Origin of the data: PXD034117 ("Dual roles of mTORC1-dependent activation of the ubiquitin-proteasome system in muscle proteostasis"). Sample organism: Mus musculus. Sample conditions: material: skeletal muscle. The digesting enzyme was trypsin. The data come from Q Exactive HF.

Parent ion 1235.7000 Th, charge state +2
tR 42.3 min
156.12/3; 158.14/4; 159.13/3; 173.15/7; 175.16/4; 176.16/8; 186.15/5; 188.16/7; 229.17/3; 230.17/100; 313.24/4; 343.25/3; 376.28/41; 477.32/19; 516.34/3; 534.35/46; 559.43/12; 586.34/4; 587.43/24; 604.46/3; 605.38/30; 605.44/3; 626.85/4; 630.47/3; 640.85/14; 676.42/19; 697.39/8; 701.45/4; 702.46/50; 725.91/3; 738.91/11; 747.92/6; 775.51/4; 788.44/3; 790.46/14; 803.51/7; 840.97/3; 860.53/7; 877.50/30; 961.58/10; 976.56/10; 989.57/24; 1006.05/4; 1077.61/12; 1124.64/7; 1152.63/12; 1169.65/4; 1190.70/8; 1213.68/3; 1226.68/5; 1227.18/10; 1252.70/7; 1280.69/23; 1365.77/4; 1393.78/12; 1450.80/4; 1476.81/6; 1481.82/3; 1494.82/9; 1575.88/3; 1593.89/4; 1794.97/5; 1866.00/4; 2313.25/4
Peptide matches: {"(+229.16)-K(+229.16)DTGEYQLTVSNAAGTK(+229.16)": "very high"}
PTMs: a TMT 6/10/11-plex tag on the N-terminus, a TMT 6/10/11-plex tag on K1 and a TMT 6/10/11-plex tag on K17 | Formula: C99[13C]12H183N24[15N]3O35 | Calculated monoisotopic mass: 2469.3684 Da | Precursor error: +6.9 ppm | Intensity explained: 85% | Bond coverage: 16 of 16 | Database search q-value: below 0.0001 | Protein: Titin (Ttn, A2ASS6) | Protein positions: 19365-19381 | Taxon: Mus musculus | Precursor neutral mass: 2469.385 Da | Residues the ladder does not order: none
Annotated peaks:
ion	m/z
tag ion	230.17
y1	376.28
y2	477.32
y3-H2O	516.34
y3	534.35
a1	559.43
b1	587.43
y4	605.38
y5	676.42
b8²⁺	697.39
b2	702.46
b9-H2O²⁺	738.91
b9²⁺	747.92
a3	775.51
b10-H2O²⁺	788.44
y6	790.46
b3	803.51
b11²⁺	840.97
b4	860.53
y7	877.50
a5	961.58
y8	976.56
b5	989.57
y9	1077.61
a6	1124.64
b6	1152.63
y10	1190.70
prec-H2O²⁺	1226.68
prec-NH3²⁺	1227.18
a7	1252.70
b7	1280.69
a8	1365.77
b8	1393.78
b9-H2O	1476.81
y12	1481.82
b9	1494.82
b10-H2O	1575.88
b10	1593.89
b12	1794.97
b13	1866.00